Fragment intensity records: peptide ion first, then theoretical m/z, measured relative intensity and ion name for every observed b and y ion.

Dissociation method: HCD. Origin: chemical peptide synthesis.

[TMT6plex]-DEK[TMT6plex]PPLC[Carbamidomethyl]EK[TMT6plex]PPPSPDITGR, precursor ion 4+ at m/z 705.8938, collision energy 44
175.119 460 y1
232.140 130 y2
329.680 60 y6++
333.188 140 y3
345.197 629 b1
373.196 30 y7++
416.252 320 b3++
421.722 40 y8++
446.272 999 y4
464.779 280 b4++
470.248 130 y9++
474.240 539 b2
513.305 30 b5++
561.299 100 y5
569.847 120 b6++
595.678 190 b9+++
628.029 40 b10+++
649.863 100 b7++
658.352 380 y6
697.404 40 y11++
714.384 130 b8++
721.741 30 b13+++
745.384 170 y7
831.498 280 b3
842.437 569 y8
893.013 50 b9++
898.482 30 y14++
928.550 70 b4
939.489 490 y9
947.009 40 y15++
1036.542 789 y10
1138.687 60 b6
1238.685 30 y18++
1393.800 30 y11
1427.760 50 b8

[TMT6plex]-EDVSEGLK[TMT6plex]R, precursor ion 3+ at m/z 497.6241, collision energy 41
175.119 539 y1
266.692 20 y2++
323.234 20 y3++
351.745 460 y4++
359.213 180 b1
416.266 20 y5++
459.782 60 y6++
474.240 999 b2
509.316 410 y7++
532.377 10 y2
566.830 150 y8++
573.308 320 b3
658.877 180 b8++
660.340 310 b4
702.482 50 y4
789.383 140 b5
831.525 20 y5
846.404 210 b6
918.557 80 y6
959.488 80 b7
1017.625 20 y7
1132.652 30 y8

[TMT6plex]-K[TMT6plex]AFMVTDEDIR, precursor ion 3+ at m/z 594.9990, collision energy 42
175.119 390 y1
288.203 999 y2
294.218 90 b1++
329.736 120 b2++
403.270 280 b3++
468.791 200 b4++
518.325 60 b5++
532.273 70 y4
568.849 30 b6++
587.428 30 b1
626.362 100 b7++
647.299 10 y5
658.465 30 b2
805.534 30 b3
847.416 10 y7
936.574 20 b4
1196.562 10 y10

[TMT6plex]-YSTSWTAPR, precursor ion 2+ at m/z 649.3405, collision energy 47
175.119 999 y1
272.172 708 y2
343.209 291 y3
393.234 581 b1
444.257 164 y4
480.266 436 b2
581.313 418 b3
630.336 109 y5
668.345 818 b4
717.368 73 y6
818.416 73 y7
854.425 182 b5
905.448 109 y8
955.472 54 b6

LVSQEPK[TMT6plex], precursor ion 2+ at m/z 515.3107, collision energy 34
213.160 130 b2
300.192 20 b3
365.718 10 y4++
376.276 130 y1
409.234 30 y5++
428.250 20 b4
473.328 999 y2
557.293 40 b5
602.371 210 y3
730.430 30 y4
817.462 220 y5

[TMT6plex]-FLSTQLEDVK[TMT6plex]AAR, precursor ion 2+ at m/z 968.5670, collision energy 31
175.119 290 y1
246.156 50 y2
317.193 110 y3
377.239 759 b1
490.323 539 b2
577.355 300 b3
674.451 90 y4
678.402 150 b4
680.393 30 y10++
723.909 40 y11++
773.519 999 y5
780.451 80 y12++
806.461 200 b5
810.474 40 b10++
845.993 50 b11++
881.511 110 b12++
888.546 220 y6
919.545 110 b6
1017.589 140 y7
1048.588 120 b7
1130.673 120 y8
1163.615 390 b8
1258.732 60 y9
1262.683 20 b9
1359.779 80 y10
1446.811 140 y11
1559.895 70 y12

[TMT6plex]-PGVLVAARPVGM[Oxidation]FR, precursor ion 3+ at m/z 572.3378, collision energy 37
175.119 969 y1
322.187 180 y2
361.686 110 y6++
384.244 150 b2
483.313 839 b3
497.324 819 b8++
526.244 80 y4
545.850 30 b9++
595.385 180 b10++
596.397 999 b4
616.850 60 y11++
623.895 240 b11++
625.313 50 y5
694.895 50 y13++
695.465 430 b5
697.413 170 b12++
722.365 380 y6
766.502 240 b6
770.947 180 b13++
837.540 130 b7

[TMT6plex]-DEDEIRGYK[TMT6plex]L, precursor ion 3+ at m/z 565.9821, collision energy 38
345.197 140 b1
433.276 140 y5++
474.240 90 b2
489.360 150 y2
489.819 999 y6++
494.251 110 b6++
522.762 20 b7++
554.340 500 y7++
589.267 579 b3
604.293 10 b8++
611.853 60 y8++
652.423 50 y3
676.375 140 y9++
709.445 250 y4
718.309 480 b4
831.393 50 b5

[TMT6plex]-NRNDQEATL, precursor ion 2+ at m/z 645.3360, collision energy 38
132.102 70 y1
233.150 200 y2
344.213 30 b1
365.196 999 b4++
429.225 120 b5++
493.746 539 b6++
500.314 30 b2
529.265 340 b7++
561.288 10 y5
579.789 220 b8++
729.384 150 b4
857.443 30 b5
946.459 10 y8
986.485 90 b6
1057.522 40 b7
1158.570 10 b8

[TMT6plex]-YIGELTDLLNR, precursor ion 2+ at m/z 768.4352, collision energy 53
175.119 829 y1
289.162 180 y2
393.234 999 b1
402.246 80 y3
506.318 290 b2
515.330 410 y4
563.339 360 b3
630.357 20 y5
692.382 599 b4
731.405 10 y6
805.466 90 b5
844.489 10 y7
906.513 30 b6
1021.540 100 b7

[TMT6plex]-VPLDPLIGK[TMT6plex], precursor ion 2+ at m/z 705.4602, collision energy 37
329.239 959 b1
330.236 130 y4++
376.276 110 y1
378.763 20 y5++
426.291 30 b2
433.297 460 y2
539.375 50 b3
541.345 30 y8++
546.381 230 y3
654.402 490 b4
659.465 50 y4
756.518 999 y5
864.539 30 b6
871.545 90 y6
977.623 20 b7
984.629 20 y7
1081.682 350 y8

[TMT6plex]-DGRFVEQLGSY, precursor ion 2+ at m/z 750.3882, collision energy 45
182.081 999 y1
269.113 380 y2
326.135 30 y3
345.197 480 b1
402.732 160 b5++
439.219 20 y4
467.253 769 b6++
531.282 500 b7++
558.320 90 b3
587.825 60 b8++
616.335 80 b9++
659.851 20 b10++
705.388 30 b4
795.388 20 y7
804.457 30 b5
933.499 180 b6
1061.558 70 b7
1155.579 120 y10

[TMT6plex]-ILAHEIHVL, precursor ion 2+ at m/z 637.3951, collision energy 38
231.170 50 y2
332.721 370 b4++
343.254 130 b1
368.229 190 y3
397.242 999 b5++
453.784 280 b6++
456.338 150 b2
481.313 20 y4
522.314 480 b7++
527.375 380 b3
571.848 60 b8++
664.434 230 b4
793.477 639 b5
906.561 420 b6